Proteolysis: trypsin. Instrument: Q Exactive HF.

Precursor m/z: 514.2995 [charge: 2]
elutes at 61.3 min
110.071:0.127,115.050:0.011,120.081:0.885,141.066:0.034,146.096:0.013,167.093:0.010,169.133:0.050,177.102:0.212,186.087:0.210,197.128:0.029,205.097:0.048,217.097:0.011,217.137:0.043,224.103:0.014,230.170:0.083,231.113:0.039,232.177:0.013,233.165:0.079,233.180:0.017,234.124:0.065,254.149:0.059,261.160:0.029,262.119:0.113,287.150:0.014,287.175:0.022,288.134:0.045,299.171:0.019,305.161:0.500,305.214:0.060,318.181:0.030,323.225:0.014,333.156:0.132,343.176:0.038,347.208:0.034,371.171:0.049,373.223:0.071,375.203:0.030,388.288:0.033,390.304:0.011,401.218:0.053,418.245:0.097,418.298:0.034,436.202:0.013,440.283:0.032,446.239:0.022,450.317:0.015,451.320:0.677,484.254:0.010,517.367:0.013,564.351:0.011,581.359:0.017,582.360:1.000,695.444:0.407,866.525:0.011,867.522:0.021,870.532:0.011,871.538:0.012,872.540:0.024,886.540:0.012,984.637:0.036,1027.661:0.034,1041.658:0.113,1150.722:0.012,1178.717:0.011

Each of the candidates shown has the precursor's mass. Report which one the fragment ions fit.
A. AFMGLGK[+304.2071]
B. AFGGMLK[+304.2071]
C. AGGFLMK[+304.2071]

AGGFLMK[+304.2071], option C. Count the b and y ions that match: 1 for A, 3 for B and 6 for C.

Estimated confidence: 90%
Assignments: 115.050: int(GG), 120.081: imm F, 177.102: int(GF-CO), 186.087: b3, 205.097: int(GF), 233.165: int(FL-CO), 261.160: int(FL), 262.119: int(GGF), 305.161: a4, 305.214: tag ion, 318.181: int(GFL), 333.156: b4, 375.203: int(GGFL), 418.245: a5, 446.239: b5, 451.320: y1, 564.351: y2-H2O, 582.360: y2, 695.444: y3